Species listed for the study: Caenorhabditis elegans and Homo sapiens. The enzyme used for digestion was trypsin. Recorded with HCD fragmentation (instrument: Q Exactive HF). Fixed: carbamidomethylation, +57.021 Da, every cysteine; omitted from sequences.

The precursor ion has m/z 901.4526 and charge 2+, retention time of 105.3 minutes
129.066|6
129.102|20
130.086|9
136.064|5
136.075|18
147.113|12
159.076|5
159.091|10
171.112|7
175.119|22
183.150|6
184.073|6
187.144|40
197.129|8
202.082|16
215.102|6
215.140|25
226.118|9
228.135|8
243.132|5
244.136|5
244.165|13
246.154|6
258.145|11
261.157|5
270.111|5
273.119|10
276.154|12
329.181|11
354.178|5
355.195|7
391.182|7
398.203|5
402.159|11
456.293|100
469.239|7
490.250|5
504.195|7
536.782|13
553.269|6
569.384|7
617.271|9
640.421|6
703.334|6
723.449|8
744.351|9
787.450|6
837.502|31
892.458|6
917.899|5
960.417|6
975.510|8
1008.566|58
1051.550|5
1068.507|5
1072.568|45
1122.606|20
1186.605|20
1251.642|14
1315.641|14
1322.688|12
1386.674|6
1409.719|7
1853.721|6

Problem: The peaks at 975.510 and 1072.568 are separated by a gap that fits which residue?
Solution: A residue mass of 97.053, that of proline (P), matches the observed gap of 97.058.

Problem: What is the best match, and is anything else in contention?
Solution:
1. TINSAENPGMM[+15.9949]AIPLAR (prob. 0.95)

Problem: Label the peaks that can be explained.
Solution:
  159.076 int SA
  175.119 y1
  184.073 int NS-H2O
  187.144 a2
  197.129 b2-H2O
  202.082 int NS
  215.140 b2
  228.135 int IN
  246.154 y2
  273.119 int NSA
  329.181 b3
  398.203 b4-H2O
  402.159 int NSAE
  456.293 y4
  469.239 b5-H2O
  504.195 int PGMM[+15.9949]A
  536.782 y10^2
  569.384 y5
  640.421 y6
  723.449 y7-CH4SO
  787.450 y7
  892.458 precursor-H2O^2
  975.510 y9
  1008.566 y10-CH4SO
  1072.568 y10
  1122.606 y11-CH4SO
  1186.605 y11
  1315.641 y12
  1322.688 y13-CH4SO
  1386.674 y13
  1409.719 y14-CH4SO

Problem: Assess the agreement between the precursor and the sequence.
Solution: The error is +2.4 ppm relative to the theoretical m/z of 901.4504.

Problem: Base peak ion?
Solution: The peak at m/z 456.293 comes from y4, that is, the last 4 residues (PLAR), charge 1+.

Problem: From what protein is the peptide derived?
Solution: Uncharacterized protein C51G7.4 (C51G7.4, Q9N5W1, Caenorhabditis elegans), residues 139 to 155 (not unique: other genes encoding it, 2).

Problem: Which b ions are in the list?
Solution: b2 and b3.